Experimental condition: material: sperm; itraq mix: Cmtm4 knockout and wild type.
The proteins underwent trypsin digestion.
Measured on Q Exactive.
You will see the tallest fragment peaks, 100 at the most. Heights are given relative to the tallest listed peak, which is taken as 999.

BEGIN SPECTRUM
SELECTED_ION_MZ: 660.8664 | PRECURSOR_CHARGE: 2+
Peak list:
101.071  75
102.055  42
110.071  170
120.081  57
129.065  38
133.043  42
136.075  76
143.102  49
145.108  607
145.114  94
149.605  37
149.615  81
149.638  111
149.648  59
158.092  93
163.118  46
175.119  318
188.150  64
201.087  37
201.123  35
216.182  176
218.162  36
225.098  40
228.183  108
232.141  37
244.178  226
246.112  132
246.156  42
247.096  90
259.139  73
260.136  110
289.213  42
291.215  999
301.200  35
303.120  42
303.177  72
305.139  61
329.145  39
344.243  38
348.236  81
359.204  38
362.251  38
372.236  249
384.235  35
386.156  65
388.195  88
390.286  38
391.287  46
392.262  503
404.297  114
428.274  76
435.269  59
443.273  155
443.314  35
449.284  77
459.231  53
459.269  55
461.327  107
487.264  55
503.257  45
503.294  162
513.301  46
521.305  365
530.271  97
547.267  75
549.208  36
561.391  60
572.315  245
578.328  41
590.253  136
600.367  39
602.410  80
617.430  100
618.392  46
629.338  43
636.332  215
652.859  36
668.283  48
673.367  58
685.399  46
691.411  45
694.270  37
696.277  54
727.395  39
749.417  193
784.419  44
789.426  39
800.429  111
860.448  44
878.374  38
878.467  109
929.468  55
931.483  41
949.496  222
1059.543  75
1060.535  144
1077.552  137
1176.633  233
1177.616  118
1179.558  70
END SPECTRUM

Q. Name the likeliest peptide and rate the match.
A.
- (itraq4)-VQAELDETK(itraq4) (99%)

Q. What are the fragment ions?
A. y1 291.22 | y2 392.26 | y3 521.31 | y4 636.33 | y5 749.42 | y6 878.47 | y7 949.50 | y8 1077.55 | b1 244.18 | b2 372.24 | b3 443.27 | b4 572.32 | b5 685.40 | b6 800.43 | b7 929.47 | y3-H2O 503.29 | y6-H2O 860.45 | y7-H2O 931.48 | y8-H2O 1059.54 | y8-NH3 1060.54 | y8-H2O²⁺ 530.27 | a1 216.18 | a2 344.24 | int. AE 201.09 | int. QAE 329.15 | imm(Q) 101.07 | imm(E) 102.06 | cleaved tag 145.11

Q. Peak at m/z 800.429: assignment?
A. m/z 800.429 = b6; the first 6 residues (VQAELD), charge 1+.

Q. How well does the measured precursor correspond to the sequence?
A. From the calculated m/z, 660.8661, an error of +0.5 ppm follows.

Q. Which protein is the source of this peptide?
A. Synaptobrevin homolog YKT6 (Ykt6, Q9CQW1), residues 142 to 150.

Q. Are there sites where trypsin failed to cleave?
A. There are none.